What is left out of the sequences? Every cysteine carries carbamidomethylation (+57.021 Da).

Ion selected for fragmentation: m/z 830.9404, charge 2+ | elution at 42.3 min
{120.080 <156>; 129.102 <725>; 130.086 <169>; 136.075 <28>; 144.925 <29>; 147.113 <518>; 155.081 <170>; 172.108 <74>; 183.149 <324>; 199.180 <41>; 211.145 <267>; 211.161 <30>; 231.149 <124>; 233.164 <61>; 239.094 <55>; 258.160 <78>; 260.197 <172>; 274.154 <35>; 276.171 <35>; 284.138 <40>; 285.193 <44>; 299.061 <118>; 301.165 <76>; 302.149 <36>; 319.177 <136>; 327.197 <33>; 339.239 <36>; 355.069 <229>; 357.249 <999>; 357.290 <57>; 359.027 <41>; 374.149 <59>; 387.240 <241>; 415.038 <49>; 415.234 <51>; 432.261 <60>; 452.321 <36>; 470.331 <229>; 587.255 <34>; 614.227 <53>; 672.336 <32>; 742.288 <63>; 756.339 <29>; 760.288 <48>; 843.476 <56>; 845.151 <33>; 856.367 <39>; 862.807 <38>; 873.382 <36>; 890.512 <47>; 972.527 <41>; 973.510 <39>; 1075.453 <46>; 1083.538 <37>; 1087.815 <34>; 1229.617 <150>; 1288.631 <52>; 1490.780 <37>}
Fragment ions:
147.113 → y1 +K
260.197 → y2 +L
357.249 → y3 +P
470.331 → y4 +L
843.476 → y7 +CNV
1229.617 → y10 +EQE
172.108 → b1 +[+43.0058]-K
319.177 → b2 +F
432.261 → b3 +L
129.102 → y1-H2O
130.086 → y1-NH3
339.239 → y3-H2O
452.321 → y4-H2O
301.165 → b2-H2O
302.149 → b2-NH3
415.234 → b3-NH3
672.336 → b5-NH3
1075.453 → b8-NH3
183.149 → LP-CO internal
211.145 → LP internal
374.149 → CNV internal
120.080 → imm. F
Candidate sequences:
- [+43.0058]-KFLEQECNVLPLK | high
Modifications: carbamylation on the N-terminus | Chemical formula: C74H121N19O22S | Cleavages seen: 8 of 12

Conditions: Origin (species): Homo sapiens. Experimental condition: material: lung tissue; clinical group: adjacent non-tumor lung; method: label-free LC-MS/MS, Q Exactive, basic reversed-phase fractionation; fraction: bRPLC fraction 10. Proteins were subjected to digestion with trypsin. MS2 fragmentation method: HCD.